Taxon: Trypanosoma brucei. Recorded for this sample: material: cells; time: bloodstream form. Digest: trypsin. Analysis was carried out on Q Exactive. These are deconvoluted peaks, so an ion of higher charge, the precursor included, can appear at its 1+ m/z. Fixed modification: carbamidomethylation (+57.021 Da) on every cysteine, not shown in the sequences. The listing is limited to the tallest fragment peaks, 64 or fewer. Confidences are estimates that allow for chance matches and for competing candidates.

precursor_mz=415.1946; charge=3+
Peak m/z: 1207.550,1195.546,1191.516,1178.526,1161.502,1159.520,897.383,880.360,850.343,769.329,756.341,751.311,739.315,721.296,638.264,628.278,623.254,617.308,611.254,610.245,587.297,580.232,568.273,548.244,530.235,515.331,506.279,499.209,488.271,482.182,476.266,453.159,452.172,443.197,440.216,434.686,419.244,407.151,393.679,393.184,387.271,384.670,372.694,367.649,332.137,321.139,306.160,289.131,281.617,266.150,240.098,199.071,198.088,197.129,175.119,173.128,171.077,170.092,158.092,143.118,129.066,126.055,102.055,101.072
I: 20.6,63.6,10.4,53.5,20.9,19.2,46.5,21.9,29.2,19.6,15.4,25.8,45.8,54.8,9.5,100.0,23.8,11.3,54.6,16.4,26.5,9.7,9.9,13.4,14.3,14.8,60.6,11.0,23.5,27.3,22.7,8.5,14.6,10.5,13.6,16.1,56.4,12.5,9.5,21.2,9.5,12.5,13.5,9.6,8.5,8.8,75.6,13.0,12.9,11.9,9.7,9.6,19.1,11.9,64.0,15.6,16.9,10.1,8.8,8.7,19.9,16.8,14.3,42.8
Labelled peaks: y1 +R (175.12), y2 +M (306.16), y3 +L (419.24), y4 +S (506.28), b4 (482.18), b5 +Q (610.25), y1-NH3 (158.09), y2-NH3 (289.13), y5-NH3 (617.31), y6-H2O^2+ (372.69), y7-H2O (897.38), b2-H2O (198.09), b2-NH3 (199.07), a1 (101.07)
Peptide: QSLEQQSLMR plus an aluminium ion in place of three protons (+23.958 Da), site not determined, 0.90
Protein match: Sodium stibogluconate resistance protein (Tb07.27E10.660, Q57ZF5)
Neutral mass: 1242.562 Da